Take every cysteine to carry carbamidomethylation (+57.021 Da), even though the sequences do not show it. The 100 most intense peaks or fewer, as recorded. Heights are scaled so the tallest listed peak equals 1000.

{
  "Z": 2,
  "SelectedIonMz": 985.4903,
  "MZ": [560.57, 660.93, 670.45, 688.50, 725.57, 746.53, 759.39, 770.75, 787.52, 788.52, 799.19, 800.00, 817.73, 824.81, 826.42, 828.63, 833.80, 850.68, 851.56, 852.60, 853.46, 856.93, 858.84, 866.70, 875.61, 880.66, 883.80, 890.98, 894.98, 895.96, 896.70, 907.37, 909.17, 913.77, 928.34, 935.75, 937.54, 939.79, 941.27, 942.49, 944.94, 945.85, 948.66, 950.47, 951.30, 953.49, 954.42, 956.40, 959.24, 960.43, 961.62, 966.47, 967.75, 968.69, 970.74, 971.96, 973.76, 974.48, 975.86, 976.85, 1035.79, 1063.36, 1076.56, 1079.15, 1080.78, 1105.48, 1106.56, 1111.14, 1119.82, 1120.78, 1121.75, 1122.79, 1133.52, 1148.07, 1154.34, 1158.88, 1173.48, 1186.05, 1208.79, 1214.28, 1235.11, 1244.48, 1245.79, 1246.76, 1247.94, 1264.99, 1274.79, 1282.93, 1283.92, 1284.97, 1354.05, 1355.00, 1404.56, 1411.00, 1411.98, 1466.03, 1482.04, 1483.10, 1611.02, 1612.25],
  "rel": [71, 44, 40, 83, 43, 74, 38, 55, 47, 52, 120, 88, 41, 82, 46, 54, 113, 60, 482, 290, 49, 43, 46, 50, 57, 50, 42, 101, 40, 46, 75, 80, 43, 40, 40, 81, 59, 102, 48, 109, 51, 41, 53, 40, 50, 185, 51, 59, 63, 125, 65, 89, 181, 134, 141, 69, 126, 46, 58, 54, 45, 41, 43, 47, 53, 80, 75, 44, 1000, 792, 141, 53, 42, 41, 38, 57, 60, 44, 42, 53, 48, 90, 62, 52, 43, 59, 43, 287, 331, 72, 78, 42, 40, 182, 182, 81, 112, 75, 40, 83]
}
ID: M[+15.9949]IVEAGAYPSPLGYGGFPK, very high, 99%
Formula: C92H136N20O26S | Calculated monoisotopic mass: 1968.9655 Da | Precursor mass error: +0.3 ppm | Bond coverage: 10 of 18 | Neutral mass: 1968.966 Da
Assigned peaks: 688.50 = b7 | 725.57 = y7 | 833.80 = b8-H2O | 851.56 = b8 | 852.60 = b8 iso1 | 935.75 = y9 | 948.66 = b9 | 1035.79 = b10 | 1119.82 = y11 | 1120.78 = y11 iso1 | 1245.79 = b12 | 1246.76 = b12 iso1 | 1282.93 = y12 | 1354.05 = y13 | 1355.00 = y13 iso1 | 1411.00 = y14 | 1411.98 = y14 iso1 | 1466.03 = b14 | 1482.04 = y15 | 1483.10 = y15 iso1 | 1611.02 = y16

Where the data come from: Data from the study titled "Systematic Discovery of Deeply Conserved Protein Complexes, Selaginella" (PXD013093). Derived from Selaginella moellendorffii. Sample conditions: run type: fraction series; material: green tissue; extract: native protein extract, size exclusion chromatography; fraction: SEC fraction 30. Digestion protease: trypsin. Source instrument: Orbitrap Fusion Lumos. MS2 resolution: low (0.5 m/z tolerance).